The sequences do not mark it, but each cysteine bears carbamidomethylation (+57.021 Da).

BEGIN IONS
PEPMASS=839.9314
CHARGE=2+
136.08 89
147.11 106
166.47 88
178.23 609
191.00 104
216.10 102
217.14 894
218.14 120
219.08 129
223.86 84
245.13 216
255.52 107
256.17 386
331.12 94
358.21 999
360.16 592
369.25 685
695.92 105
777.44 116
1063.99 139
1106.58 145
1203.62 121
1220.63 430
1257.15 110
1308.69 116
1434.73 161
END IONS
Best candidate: MIDVNTDILTVETSK
Estimated probability: 0.90
PTMs: none | Formula: C71H123N17O27S | Calculated mass: 1677.8495 Da | Precursor mass error: -0.7 ppm | Explained intensity: 40% | Backbone bonds with an ion: 5 of 14 | Protein match: Nesprin-1-like isoform X1 (LOC113497210, A0A7E5VVT2) | Location: 8392-8406 | Species: Trichoplusia ni | Measured neutral mass: 1677.848 Da
Assigned peaks:
217.14,a2
360.16,b3
1220.63,y11
245.13,b2
1434.73,y13
777.44,y7
147.11,y1
216.10,int. NT
331.12,int. NTD

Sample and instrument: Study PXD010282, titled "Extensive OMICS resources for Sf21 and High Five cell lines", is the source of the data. The study's record names Spodoptera frugiperda and Trichoplusia ni. The sample: strain: High Five; material: cells; extract: tryptic peptides, high pH reversed-phase prefractionated; method: MaxQuant Andromeda peak list, HCD FTMS. Digestion protease: trypsin. Processing: isotope clusters collapsed and converted to charge 1; other peaks left as measured.